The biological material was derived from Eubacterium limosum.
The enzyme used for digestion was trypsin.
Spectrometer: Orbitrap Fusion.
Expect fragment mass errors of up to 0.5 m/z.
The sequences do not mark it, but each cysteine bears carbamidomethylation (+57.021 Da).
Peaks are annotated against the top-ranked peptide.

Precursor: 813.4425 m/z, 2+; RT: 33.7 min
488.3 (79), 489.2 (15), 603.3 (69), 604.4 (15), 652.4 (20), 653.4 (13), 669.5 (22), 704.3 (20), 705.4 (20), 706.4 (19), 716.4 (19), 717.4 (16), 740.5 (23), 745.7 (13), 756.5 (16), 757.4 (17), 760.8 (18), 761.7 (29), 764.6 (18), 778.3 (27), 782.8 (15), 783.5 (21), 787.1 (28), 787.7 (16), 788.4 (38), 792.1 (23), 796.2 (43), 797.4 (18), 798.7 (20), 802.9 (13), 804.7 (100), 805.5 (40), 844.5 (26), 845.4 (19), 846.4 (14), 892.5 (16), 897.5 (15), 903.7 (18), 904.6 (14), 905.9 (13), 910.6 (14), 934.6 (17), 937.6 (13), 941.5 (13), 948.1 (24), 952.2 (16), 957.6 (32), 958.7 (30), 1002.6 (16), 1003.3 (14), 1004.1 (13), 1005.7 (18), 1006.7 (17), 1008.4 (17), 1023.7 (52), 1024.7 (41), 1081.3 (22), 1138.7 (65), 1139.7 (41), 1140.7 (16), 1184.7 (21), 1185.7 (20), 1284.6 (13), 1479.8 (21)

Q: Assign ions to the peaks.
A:
* 488.3 = y(4)
* 603.3 = y(5) +D
* 716.4 = y(6) +L
* 844.5 = y(7) +Q
* 957.6 = y(8) +L
* 1184.7 = y(10) +NI
* 669.5 = b(7)
* 910.6 = b(9) +LQ
* 1023.7 = b(10) +L
* 1138.7 = b(11) +D
* 1479.8 = b(14) +PDE
* 652.4 = b(7)-NH3
* 1005.7 = b(10)-H2O
* 804.7 = precursor-H2O 2+
* 489.2 = y(4) 13C
* 604.4 = y(5) 13C
* 1024.7 = b(10) 13C
* 1139.7 = b(11) 13C
* 1185.7 = y(10) 13C

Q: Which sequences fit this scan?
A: GTAIVNILQLDPDEK, 99%

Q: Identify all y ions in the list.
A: y4, y5, y6, y7, y8 and y10.

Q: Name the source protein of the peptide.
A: DNA gyrase subunit A (gyrA, A0AAC9QRL4), residues 591 to 605.